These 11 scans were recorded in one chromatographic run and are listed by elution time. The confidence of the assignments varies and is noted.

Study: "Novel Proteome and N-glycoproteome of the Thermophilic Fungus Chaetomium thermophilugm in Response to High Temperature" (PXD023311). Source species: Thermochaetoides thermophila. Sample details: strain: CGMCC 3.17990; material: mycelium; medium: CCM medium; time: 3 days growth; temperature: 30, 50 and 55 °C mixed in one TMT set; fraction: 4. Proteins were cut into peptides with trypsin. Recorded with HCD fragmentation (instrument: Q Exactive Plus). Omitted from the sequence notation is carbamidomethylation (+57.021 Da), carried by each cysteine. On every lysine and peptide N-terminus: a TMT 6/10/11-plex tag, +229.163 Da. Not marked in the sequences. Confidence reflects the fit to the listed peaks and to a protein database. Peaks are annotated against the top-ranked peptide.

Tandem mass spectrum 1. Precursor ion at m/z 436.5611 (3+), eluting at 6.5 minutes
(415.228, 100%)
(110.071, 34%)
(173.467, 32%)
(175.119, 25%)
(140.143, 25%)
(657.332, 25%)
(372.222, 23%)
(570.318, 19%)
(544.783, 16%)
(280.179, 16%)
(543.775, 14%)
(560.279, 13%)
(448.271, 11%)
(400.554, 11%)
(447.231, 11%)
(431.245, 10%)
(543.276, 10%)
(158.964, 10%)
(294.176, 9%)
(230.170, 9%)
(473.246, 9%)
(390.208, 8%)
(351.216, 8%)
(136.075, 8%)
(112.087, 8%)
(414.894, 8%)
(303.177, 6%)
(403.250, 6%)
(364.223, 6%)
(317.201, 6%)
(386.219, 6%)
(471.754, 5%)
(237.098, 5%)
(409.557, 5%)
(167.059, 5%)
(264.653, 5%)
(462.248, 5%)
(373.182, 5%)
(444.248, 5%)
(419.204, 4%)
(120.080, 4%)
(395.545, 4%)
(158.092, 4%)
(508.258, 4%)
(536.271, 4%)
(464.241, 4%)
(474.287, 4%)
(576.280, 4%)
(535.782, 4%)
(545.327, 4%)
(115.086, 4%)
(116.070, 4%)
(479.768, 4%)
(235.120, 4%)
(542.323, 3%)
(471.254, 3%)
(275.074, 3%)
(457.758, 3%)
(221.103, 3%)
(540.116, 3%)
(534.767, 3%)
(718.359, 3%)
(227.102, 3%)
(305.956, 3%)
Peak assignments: y1 +R (175.119), y2 +Q (303.177), y3 +S (390.208), b1 +S (317.201), b2 +N (431.245), b3++ +R (294.176), b5++ +PS (386.219), y1-NH3 (158.092), y3-NH3 (373.182), y4-CH4SO (473.246), y5-CH4SO (560.279), y6-CH4SO (657.332), b3-NH3 (570.318), a2 (403.250), prec-CH4SO+++ (415.228), R-NH3 immonium (112.087), tag ion (230.170)
Candidate: SNRPSM(ox)SQR (90%)
Formula: C48[13C]4H91N18[15N]O18S; Theoretical neutral mass: 1306.6615 Da; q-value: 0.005; Protein match: Uncharacterized protein (CTHT_0061840, G0SFF3); Taxon: Chaetomium thermophilum; Neutral mass: 1306.661 Da; Residues the ladder does not order: P4-S5

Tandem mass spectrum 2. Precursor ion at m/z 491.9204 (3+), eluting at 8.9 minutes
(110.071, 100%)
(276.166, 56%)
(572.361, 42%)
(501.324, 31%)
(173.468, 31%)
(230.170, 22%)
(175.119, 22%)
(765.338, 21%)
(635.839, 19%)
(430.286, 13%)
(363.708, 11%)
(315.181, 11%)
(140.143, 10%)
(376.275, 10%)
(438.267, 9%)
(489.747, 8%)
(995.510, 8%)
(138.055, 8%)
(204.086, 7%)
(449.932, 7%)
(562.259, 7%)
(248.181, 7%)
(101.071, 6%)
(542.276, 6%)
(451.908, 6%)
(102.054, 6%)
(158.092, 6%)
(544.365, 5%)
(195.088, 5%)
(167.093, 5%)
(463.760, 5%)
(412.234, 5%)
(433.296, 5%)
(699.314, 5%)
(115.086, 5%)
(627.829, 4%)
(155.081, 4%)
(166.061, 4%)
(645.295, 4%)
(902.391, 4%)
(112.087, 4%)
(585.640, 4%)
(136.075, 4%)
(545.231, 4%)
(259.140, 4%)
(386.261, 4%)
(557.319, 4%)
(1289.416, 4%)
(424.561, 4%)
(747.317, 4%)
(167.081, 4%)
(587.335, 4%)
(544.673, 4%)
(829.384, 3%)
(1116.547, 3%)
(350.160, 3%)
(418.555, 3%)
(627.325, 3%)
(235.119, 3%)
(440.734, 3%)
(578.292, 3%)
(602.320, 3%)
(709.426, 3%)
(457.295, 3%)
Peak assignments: no assignments
Candidate: no confident match
Neutral mass: 1472.739 Da

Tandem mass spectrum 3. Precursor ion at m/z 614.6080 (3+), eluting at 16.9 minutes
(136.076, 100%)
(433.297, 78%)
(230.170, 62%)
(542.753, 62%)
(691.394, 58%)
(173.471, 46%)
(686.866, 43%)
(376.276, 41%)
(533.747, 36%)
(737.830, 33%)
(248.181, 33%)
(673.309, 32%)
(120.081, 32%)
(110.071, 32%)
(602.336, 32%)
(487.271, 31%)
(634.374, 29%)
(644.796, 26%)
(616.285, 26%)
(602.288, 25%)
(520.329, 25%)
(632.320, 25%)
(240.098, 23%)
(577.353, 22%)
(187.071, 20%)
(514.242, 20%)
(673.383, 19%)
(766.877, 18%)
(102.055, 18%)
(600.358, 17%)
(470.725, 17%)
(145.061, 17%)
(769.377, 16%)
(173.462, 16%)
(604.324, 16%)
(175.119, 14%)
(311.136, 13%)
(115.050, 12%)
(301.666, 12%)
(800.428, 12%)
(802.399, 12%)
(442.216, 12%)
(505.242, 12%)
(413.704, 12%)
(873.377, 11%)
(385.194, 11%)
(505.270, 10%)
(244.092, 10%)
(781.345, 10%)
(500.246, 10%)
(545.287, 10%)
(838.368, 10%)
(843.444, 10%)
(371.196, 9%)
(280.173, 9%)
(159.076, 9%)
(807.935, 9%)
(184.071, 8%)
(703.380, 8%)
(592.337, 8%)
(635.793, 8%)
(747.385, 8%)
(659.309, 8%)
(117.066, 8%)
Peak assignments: no assignments
Candidate: none found
Neutral mass: 1840.802 Da

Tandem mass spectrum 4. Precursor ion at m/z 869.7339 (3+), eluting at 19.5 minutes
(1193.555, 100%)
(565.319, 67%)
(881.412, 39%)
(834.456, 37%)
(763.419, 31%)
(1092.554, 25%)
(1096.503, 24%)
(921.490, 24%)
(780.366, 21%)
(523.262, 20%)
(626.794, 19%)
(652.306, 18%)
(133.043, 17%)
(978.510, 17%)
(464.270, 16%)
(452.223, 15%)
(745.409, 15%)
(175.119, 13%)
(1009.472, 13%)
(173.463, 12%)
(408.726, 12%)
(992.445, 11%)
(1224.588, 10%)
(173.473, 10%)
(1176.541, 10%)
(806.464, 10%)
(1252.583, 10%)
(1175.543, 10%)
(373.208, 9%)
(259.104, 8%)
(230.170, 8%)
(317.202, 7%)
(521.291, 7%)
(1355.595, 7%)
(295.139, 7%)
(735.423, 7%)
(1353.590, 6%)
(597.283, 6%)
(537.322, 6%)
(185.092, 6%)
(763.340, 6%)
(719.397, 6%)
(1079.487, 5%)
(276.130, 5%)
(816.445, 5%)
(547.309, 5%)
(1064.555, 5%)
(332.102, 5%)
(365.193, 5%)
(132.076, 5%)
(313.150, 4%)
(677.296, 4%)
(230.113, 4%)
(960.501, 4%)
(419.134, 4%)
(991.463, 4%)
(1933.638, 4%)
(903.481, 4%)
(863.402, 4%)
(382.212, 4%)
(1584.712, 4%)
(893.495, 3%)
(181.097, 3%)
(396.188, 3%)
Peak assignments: no assignments
Candidate: no peptide assigned
Neutral mass: 2606.180 Da

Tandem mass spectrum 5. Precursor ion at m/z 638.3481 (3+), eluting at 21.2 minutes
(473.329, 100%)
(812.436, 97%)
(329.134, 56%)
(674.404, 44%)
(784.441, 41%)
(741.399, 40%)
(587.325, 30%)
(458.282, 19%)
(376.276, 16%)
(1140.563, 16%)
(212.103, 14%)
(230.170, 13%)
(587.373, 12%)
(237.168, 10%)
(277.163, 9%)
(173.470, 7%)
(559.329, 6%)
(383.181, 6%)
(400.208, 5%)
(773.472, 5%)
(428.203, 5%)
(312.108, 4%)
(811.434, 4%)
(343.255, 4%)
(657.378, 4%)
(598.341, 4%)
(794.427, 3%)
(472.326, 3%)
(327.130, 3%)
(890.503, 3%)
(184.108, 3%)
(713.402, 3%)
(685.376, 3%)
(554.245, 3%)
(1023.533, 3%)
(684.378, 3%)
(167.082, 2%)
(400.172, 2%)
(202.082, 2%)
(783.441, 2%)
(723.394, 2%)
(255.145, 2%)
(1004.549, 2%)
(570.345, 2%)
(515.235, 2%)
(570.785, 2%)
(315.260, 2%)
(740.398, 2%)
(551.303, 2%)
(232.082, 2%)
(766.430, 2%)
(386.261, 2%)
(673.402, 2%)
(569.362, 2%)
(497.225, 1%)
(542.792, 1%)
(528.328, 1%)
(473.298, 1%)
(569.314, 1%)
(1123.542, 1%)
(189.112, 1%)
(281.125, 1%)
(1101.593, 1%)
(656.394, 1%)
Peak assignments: y1 +K (376.276), y2 +P (473.329), y2++ (237.168), y3 +N (587.373), y3-H2O (569.362), y3-NH3 (570.345), b8-NH3 (1123.542), tag ion (230.170)
Candidate: GLRSCAEHWNPK (45%); alternatively something else (55%)
Neutral mass: 1912.022 Da

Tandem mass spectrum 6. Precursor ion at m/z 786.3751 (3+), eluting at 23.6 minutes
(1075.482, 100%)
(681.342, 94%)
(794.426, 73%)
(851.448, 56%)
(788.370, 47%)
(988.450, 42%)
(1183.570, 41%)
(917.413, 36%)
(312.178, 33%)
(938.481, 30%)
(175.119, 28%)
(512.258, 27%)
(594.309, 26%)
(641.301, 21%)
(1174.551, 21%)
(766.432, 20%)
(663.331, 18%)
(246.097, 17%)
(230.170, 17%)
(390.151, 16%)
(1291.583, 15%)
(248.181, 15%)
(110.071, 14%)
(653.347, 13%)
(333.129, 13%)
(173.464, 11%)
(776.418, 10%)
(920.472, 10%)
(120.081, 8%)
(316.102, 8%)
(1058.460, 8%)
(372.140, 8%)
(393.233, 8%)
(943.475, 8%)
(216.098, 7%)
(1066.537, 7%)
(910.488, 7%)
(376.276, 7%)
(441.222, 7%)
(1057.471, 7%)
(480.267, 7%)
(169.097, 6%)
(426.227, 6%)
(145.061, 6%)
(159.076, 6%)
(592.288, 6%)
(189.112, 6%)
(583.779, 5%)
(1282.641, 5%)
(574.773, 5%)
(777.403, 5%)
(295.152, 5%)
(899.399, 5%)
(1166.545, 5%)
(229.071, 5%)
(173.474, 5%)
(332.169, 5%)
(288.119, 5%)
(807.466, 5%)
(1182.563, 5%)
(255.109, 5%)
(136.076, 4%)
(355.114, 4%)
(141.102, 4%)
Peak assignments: no assignments
Candidate: no peptide assigned
Neutral mass: 2356.103 Da

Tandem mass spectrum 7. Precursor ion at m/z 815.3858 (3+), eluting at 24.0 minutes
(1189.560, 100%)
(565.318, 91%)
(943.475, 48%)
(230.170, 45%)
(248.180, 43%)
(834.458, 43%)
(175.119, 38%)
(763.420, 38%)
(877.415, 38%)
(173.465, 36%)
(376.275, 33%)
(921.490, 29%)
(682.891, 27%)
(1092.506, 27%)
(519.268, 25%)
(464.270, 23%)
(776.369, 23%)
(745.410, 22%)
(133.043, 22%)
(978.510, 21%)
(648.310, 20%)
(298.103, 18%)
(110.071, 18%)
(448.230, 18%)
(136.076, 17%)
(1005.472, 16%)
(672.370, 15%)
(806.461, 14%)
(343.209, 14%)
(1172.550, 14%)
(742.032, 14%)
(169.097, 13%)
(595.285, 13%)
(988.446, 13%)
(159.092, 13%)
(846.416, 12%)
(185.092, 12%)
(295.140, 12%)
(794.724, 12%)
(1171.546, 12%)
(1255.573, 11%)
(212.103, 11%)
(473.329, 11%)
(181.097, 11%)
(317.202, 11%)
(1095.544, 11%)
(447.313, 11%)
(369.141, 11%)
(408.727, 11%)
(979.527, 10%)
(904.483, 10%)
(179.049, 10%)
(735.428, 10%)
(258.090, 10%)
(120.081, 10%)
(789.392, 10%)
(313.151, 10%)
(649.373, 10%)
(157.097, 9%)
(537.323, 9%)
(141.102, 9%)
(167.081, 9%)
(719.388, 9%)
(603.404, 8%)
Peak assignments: no assignments
Candidate: unassigned
Neutral mass: 2443.136 Da

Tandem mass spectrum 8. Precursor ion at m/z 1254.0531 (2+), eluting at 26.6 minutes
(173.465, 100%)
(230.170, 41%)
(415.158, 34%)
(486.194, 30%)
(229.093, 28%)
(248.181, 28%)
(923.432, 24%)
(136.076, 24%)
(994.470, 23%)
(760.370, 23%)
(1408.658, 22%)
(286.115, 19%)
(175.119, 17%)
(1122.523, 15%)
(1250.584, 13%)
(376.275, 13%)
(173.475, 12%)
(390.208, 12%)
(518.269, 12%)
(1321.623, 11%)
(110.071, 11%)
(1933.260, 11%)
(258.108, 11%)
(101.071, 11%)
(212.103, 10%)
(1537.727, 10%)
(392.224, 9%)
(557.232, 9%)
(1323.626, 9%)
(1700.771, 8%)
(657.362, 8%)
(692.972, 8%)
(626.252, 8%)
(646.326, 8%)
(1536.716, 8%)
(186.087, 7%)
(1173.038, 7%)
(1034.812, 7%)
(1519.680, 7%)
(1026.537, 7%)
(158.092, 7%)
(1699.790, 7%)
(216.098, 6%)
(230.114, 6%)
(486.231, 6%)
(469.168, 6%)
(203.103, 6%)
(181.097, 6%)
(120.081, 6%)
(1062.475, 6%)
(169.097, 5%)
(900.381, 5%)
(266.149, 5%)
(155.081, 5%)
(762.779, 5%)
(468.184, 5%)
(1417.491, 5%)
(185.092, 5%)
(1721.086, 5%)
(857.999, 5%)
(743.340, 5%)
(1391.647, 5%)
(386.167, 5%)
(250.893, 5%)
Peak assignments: no assignments
Candidate: unidentified
Neutral mass: 2506.092 Da

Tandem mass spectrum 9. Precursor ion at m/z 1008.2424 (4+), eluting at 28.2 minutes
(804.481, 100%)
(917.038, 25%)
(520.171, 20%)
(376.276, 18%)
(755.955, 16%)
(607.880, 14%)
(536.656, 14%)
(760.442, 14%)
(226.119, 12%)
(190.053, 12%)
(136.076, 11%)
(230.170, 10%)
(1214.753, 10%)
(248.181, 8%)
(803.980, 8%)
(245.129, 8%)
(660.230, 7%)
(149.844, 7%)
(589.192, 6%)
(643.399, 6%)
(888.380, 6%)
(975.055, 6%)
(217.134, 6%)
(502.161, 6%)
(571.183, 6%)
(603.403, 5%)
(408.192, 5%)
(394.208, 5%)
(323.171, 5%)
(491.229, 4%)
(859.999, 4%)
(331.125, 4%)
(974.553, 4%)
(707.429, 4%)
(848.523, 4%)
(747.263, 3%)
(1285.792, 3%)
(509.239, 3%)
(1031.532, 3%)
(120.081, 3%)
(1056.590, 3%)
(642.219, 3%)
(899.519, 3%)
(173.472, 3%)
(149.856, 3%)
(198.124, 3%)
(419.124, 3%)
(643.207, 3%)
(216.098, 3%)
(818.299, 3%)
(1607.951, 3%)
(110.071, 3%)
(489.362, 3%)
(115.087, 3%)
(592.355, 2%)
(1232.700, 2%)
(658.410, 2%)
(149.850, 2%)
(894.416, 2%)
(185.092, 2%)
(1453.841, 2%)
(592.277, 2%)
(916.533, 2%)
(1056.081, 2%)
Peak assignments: no assignments
Candidate: none found
Neutral mass: 4028.940 Da

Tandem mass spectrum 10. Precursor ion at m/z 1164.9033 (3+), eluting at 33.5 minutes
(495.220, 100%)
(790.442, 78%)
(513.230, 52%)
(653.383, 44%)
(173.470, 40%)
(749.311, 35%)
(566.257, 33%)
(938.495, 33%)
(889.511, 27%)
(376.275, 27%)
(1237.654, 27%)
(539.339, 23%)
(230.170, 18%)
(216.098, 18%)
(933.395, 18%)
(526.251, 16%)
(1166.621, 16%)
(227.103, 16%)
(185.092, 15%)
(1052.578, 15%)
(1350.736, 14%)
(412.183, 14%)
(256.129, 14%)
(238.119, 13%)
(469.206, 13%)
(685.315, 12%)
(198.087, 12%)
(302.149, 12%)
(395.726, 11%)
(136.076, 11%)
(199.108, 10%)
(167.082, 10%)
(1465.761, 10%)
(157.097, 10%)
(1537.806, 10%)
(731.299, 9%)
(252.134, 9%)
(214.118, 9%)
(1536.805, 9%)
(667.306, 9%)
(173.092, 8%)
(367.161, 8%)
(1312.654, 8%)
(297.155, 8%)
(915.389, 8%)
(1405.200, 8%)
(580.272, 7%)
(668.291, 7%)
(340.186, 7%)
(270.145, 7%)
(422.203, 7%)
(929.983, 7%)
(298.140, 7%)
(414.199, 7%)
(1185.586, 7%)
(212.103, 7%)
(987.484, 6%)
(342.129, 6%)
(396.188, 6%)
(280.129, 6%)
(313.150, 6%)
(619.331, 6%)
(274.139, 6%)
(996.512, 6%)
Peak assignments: no assignments
Candidate: no confident match
Neutral mass: 3491.688 Da

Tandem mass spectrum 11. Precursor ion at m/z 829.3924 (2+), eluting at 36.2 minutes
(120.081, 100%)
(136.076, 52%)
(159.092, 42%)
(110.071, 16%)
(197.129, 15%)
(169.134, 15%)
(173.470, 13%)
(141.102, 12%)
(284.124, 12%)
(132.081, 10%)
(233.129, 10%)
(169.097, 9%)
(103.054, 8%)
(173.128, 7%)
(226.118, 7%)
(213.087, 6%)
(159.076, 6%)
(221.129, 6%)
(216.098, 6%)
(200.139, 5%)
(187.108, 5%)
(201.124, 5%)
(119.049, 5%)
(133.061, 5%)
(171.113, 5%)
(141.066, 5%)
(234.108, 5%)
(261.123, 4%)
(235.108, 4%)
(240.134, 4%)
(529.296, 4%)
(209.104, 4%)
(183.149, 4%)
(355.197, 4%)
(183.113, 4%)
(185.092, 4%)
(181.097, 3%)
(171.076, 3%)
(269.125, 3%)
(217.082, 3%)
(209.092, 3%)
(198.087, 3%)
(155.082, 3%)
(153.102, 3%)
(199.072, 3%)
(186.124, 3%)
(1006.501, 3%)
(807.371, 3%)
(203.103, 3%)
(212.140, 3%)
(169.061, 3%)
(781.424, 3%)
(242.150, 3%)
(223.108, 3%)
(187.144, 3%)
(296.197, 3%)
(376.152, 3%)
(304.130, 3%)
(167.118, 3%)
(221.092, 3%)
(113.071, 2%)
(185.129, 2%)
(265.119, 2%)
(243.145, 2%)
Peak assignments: no assignments
Candidate: no confident match
Neutral mass: 1656.770 Da